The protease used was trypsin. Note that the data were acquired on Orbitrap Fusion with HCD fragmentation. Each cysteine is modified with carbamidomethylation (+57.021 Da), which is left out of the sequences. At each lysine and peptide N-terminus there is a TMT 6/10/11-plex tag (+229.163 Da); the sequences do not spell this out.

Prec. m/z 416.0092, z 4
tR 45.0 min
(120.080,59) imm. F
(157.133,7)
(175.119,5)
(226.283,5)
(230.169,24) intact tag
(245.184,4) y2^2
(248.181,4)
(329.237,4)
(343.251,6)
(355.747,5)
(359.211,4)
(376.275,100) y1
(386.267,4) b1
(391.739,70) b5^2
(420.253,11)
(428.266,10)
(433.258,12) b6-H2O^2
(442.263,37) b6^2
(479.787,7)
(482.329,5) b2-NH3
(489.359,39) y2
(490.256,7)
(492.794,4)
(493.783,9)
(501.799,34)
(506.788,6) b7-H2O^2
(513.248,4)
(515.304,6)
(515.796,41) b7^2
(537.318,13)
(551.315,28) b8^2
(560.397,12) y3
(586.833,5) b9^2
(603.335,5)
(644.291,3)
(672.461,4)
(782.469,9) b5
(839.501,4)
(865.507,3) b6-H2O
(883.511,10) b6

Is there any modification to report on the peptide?
Nope.

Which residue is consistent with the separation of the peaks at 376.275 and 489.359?
They sit 113.084 apart, and that matches leucine or isoleucine (L/I) (residue mass 113.084).

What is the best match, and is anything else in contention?
RIPADTFAALK (99%)

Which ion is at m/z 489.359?
m/z 489.359 corresponds to y2, i.e. the last 2 residues (LK), charge 1+.

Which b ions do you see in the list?
b1, b5, b6, b7, b8 and b9.